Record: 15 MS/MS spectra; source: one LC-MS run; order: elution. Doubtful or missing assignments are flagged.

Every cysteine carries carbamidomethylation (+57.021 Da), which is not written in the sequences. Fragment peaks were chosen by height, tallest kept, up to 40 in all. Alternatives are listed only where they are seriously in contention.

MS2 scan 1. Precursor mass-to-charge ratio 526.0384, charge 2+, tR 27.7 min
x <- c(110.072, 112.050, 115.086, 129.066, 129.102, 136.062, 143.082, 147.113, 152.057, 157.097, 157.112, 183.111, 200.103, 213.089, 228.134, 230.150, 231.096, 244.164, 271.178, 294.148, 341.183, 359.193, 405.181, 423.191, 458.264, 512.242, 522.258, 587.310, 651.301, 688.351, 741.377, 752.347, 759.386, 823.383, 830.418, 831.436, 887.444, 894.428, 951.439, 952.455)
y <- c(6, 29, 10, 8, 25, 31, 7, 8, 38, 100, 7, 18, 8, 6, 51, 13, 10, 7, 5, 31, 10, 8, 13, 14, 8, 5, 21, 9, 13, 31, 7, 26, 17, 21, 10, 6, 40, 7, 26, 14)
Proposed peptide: none found
Some peaks fit a peptide that may have been co-isolated: VGAATEVEM(+15.99)K, 2+, precursor 525.76. Ions: y(1) 147.113, b(2) 157.097, b(3) 228.134, y(2) 294.148, y(3) 423.191, y(4) 522.258, y(5) 651.301, y(6) 752.347, y(7) 823.383, y(8) 894.428, y(9) 951.439

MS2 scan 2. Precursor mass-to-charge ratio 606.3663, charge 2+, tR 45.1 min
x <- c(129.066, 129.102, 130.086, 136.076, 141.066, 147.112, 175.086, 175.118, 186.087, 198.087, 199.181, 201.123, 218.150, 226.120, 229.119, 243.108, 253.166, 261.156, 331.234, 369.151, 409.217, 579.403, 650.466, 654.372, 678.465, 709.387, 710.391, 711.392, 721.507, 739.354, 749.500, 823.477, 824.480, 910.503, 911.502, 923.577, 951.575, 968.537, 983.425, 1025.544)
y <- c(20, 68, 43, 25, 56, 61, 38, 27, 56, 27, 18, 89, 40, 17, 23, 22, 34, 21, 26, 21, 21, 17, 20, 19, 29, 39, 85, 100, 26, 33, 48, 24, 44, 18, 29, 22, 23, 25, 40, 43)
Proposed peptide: KAWPGIGITLR (confidence 45%)
Assignments:
175.118  y(1)
710.391  b(7)
823.477  b(8)
Apparently also in the isolation window: GGAGGSIGTGYLAK, 2+, precursor 604.82. Ions: y(1) 147.112, b(3) 186.087, y(2) 218.150, b(4) 243.108, y(3) 331.234, y(7) 709.387

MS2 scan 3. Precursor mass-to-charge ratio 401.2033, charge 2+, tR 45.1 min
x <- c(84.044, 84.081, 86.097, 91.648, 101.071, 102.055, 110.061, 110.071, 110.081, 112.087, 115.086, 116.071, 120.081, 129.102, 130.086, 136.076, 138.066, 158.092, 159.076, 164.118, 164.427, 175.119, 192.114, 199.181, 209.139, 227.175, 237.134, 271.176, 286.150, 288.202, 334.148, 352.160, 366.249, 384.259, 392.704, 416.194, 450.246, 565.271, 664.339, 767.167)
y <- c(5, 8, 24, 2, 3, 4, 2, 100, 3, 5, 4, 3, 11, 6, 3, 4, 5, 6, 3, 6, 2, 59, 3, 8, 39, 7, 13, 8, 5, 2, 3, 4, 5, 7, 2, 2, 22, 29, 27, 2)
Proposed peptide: unassigned

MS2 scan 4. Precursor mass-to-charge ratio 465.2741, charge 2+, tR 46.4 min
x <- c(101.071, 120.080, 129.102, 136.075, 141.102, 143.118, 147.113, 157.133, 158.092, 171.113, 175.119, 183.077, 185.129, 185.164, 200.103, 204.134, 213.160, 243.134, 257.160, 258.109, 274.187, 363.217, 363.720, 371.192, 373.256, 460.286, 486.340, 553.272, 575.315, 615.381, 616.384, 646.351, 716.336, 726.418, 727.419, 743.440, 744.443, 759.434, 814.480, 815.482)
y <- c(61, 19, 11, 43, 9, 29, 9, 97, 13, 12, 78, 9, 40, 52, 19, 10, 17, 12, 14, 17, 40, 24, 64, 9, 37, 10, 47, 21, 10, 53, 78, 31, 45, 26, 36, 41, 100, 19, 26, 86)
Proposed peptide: unidentified
Some peaks fit a peptide that may have been co-isolated: LAQELVVR, 2+, precursor 464.28. Ions: y(1) 175.119, b(2) 185.129, y(2) 274.187, y(3) 373.256, y(4) 486.340, y(5) 615.381, y(6) 743.440, y(7) 814.480

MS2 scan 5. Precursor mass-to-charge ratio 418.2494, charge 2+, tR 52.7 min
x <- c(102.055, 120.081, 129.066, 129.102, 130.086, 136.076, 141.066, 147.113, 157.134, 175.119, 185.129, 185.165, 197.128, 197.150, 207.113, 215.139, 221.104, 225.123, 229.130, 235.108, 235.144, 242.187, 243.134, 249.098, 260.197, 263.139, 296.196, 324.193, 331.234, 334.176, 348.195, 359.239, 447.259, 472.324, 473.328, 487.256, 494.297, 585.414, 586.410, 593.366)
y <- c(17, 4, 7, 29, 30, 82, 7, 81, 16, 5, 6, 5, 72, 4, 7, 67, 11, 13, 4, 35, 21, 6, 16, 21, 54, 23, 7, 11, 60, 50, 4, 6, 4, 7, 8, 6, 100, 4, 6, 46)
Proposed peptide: ELVYAIK (confidence 95%)
PTMs: none
Calculated monoisotopic mass: 834.4851 Da
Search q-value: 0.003
Assignments:
147.113  y(1)
260.197  y(2)
331.234  y(3)
494.297  y(4)
593.366  y(5)
243.134  b(2)
129.102  y(1)-H2O
130.086  y(1)-NH3
242.187  y(2)-H2O
225.123  b(2)-H2O
324.193  b(3)-H2O
487.256  b(4)-H2O
102.055  a(1)
215.139  a(2)
157.134  internal AI-CO
185.129  internal AI
207.113  internal YA-CO
235.108  internal YA
235.144  internal VY-CO
263.139  internal VY
334.176  internal VYA
348.195  internal YAI
447.259  internal LVYA
136.076  Y immonium

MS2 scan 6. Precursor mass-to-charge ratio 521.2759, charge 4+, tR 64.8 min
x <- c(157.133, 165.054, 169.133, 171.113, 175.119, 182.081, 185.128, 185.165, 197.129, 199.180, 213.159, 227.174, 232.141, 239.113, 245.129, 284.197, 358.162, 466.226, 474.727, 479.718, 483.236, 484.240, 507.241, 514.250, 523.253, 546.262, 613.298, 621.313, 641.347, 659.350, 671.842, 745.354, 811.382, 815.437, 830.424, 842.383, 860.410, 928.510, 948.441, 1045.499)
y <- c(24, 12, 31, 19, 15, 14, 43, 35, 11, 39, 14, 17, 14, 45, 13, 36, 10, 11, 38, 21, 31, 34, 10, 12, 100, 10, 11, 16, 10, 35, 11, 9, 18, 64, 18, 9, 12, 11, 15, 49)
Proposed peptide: no confident match

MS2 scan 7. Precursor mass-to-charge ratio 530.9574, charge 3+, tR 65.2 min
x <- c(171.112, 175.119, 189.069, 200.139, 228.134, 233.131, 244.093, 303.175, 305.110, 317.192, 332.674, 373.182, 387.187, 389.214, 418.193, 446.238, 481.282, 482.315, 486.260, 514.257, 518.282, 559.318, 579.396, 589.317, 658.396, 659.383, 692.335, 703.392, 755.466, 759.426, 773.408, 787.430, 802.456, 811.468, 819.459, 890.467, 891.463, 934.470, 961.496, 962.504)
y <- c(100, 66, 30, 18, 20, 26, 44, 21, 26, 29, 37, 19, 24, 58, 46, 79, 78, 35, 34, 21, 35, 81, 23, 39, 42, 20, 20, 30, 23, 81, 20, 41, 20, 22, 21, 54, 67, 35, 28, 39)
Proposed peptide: AKDRITELQDFVR (confidence 30%)
Assignments:
175.119  y(1)
332.674  y(5)^2
389.214  y(6)^2
200.139  b(2)
518.282  y(4)-H2O
759.426  y(6)-H2O

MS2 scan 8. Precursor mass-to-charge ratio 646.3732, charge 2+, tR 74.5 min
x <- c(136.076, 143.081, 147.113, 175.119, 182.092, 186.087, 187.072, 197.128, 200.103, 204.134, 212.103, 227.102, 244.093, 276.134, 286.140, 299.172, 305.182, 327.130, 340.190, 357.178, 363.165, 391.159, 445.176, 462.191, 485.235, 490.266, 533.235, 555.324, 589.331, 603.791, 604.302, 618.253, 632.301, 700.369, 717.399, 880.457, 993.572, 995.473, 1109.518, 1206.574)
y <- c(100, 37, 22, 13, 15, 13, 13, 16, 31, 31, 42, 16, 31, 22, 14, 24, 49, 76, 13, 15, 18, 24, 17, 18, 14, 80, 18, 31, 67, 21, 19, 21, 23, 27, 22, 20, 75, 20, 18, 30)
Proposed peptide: QAVPEIVPPVSR (confidence 50%)
Assignments:
175.119  y(1)
555.324  y(5)
993.572  y(9)
200.103  b(2)
299.172  b(3)
182.092  b(2)-H2O

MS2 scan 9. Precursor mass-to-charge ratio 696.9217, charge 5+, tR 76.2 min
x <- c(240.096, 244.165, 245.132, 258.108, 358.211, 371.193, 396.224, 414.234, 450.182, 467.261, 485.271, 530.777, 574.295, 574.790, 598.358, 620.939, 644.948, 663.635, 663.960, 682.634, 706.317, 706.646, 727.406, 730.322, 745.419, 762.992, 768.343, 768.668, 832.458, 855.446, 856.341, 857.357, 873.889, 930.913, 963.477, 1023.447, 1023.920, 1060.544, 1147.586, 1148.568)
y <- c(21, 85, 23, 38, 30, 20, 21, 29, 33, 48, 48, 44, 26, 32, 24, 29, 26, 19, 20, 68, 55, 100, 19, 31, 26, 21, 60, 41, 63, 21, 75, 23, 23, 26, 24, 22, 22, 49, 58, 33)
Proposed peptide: none found

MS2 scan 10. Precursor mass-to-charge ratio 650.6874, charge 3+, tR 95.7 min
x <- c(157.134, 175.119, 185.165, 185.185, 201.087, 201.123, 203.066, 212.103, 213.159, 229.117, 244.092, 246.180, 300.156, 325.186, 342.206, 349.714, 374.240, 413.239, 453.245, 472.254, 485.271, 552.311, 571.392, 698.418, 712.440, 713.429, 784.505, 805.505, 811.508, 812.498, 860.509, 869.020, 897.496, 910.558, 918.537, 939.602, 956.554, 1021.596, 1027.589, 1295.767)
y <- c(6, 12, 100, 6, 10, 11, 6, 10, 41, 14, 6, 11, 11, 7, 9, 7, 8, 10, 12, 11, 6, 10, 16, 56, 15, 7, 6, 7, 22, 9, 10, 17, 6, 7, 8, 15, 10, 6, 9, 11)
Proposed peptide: none found

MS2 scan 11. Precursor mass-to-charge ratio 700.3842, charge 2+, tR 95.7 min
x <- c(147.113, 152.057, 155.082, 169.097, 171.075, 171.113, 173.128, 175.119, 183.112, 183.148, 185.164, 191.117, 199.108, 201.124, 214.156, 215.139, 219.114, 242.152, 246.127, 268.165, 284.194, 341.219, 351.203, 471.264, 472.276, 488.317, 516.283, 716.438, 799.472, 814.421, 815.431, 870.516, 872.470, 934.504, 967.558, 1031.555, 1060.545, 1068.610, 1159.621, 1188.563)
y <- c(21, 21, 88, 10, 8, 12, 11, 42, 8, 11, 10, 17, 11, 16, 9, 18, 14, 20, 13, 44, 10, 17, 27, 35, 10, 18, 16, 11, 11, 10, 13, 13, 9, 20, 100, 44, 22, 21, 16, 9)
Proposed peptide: no peptide assigned

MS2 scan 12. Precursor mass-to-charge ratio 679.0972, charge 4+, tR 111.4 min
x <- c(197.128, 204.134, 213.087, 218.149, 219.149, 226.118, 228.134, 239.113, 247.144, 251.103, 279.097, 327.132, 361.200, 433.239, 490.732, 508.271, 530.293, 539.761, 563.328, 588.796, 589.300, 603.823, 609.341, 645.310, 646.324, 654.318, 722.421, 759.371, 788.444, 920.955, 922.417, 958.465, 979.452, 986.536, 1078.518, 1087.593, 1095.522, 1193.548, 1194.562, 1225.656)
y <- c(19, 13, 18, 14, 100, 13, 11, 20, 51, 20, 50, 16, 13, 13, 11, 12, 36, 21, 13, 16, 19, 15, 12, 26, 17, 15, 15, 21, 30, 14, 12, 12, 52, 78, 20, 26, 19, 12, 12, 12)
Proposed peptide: unassigned

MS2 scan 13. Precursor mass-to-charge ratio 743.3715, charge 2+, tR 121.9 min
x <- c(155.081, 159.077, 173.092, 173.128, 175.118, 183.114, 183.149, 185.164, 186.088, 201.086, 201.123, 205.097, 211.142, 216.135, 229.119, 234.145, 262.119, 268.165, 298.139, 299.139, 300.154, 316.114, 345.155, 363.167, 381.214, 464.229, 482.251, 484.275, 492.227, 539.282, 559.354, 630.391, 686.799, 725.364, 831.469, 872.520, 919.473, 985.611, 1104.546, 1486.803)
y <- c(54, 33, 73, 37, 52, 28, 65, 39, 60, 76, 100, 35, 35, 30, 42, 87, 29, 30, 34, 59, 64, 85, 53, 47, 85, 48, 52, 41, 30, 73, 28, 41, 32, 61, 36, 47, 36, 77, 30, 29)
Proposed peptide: unknown
Some peaks fit a peptide that may have been co-isolated: AEDLDSLSDAEVLELAGNLKK, 3+, precursor 744.05. Ions: b(2) 201.086, b(3) 316.114, y(5) 559.354, y(6) 630.391, y(8) 872.520, y(14) 1486.803

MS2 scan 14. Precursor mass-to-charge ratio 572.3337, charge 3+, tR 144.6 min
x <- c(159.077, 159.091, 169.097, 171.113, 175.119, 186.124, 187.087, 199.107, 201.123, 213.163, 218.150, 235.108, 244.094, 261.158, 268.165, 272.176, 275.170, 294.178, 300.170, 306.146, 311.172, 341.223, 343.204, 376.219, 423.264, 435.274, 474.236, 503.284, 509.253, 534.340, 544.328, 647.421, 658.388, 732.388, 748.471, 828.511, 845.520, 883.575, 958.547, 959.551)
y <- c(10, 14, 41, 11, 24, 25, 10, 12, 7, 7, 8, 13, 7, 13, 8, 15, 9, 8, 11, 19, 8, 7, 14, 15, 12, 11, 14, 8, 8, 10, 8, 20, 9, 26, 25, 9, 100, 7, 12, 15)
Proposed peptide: unknown

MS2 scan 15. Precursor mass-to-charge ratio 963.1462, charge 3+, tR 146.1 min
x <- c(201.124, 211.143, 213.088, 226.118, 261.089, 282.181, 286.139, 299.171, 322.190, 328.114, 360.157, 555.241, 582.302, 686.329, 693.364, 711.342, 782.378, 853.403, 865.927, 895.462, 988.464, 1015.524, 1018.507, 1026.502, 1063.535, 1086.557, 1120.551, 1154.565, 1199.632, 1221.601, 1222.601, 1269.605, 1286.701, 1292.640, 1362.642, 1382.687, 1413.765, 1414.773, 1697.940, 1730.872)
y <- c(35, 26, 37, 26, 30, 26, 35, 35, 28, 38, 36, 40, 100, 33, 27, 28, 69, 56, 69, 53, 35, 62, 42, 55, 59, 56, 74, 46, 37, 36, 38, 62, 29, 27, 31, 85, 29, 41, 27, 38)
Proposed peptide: GIFPDDTLQGLPASICLAHIDVDTYR (confidence 60%)
Assignments:
1018.507  y(8)
1362.642  y(11)
1730.872  y(15)
865.927  y(15)^2
1026.502  b(10)-H2O

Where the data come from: This sample is of Cupriavidus metallidurans CH34 origin. The sample: medium: Tris-buffered mineral salt medium with sodium gluconate. Proteins were subjected to digestion with trypsin. Measured on Orbitrap Exploris 480 (HCD).